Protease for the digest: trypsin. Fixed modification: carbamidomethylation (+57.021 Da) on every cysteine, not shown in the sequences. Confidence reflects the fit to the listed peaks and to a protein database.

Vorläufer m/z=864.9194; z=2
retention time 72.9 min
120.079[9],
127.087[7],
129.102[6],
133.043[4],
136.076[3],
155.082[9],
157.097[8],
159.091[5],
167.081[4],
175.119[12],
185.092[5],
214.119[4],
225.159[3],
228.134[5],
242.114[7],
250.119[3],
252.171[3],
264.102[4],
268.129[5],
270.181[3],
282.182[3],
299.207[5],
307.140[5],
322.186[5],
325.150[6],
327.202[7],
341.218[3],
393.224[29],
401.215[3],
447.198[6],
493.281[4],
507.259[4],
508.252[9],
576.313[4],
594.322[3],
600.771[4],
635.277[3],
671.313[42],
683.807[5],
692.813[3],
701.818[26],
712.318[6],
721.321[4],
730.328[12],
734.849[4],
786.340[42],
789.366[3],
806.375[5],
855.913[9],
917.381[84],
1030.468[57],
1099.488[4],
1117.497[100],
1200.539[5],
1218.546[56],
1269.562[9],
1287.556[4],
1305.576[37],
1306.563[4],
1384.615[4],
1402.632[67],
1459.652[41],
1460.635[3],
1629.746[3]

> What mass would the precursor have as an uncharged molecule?
Multiplying (m/z − 1.00728) by 2 gives a neutral mass of 1727.824 Da.

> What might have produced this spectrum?
VGLGPSTSLMDYDAFR [high]

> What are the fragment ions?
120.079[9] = immonium F,
127.087[7] = GP-CO internal,
129.102[6] = a(2),
133.043[4] = ?,
136.076[3] = immonium Y,
155.082[9] = GP internal,
157.097[8] = b(2),
159.091[5] = ?,
167.081[4] = PS-H2O internal,
175.119[12] = y(1),
185.092[5] = PS internal,
214.119[4] = ?,
225.159[3] = ?,
228.134[5] = GLG internal,
242.114[7] = GPS internal,
250.119[3] = ?,
252.171[3] = b(3)-H2O,
264.102[4] = ?,
268.129[5] = ?,
270.181[3] = b(3),
282.182[3] = ?,
299.207[5] = a(4),
307.140[5] = ?,
322.186[5] = y(2),
325.150[6] = ?,
327.202[7] = b(4),
341.218[3] = ?,
393.224[29] = y(3),
401.215[3] = ?,
447.198[6] = ?,
493.281[4] = b(6)-H2O,
507.259[4] = ?,
508.252[9] = y(4),
576.313[4] = ?,
594.322[3] = b(7)-H2O,
600.771[4] = y(10)-H2O++,
635.277[3] = ?,
671.313[42] = y(5),
683.807[5] = ?,
692.813[3] = y(12)-H2O++,
701.818[26] = y(12)++,
712.318[6] = ?,
721.321[4] = y(13)-H2O++,
730.328[12] = y(13)++,
734.849[4] = ?,
786.340[42] = y(6),
789.366[3] = ?,
806.375[5] = y(15)-H2O++,
855.913[9] = p-H2O++,
917.381[84] = y(7),
1030.468[57] = y(8),
1099.488[4] = y(9)-H2O,
1117.497[100] = y(9),
1200.539[5] = y(10)-H2O,
1218.546[56] = y(10),
1269.562[9] = ?,
1287.556[4] = y(11)-H2O,
1305.576[37] = y(11),
1306.563[4] = ?,
1384.615[4] = y(12)-H2O,
1402.632[67] = y(12),
1459.652[41] = y(13),
1460.635[3] = ?,
1629.746[3] = y(15)

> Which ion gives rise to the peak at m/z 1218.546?
That peak, m/z 1218.546, is y(10): the last 10 residues (TSLMDYDAFR), charge 1+.

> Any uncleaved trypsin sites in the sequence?
None.

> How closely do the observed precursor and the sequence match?
+3.1 ppm, based on a calculated m/z of 864.9167.

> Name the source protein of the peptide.
Rab-GAP TBC domain-containing protein (SMACR_01360, A0A8S8ZY98), residues 634 to 649.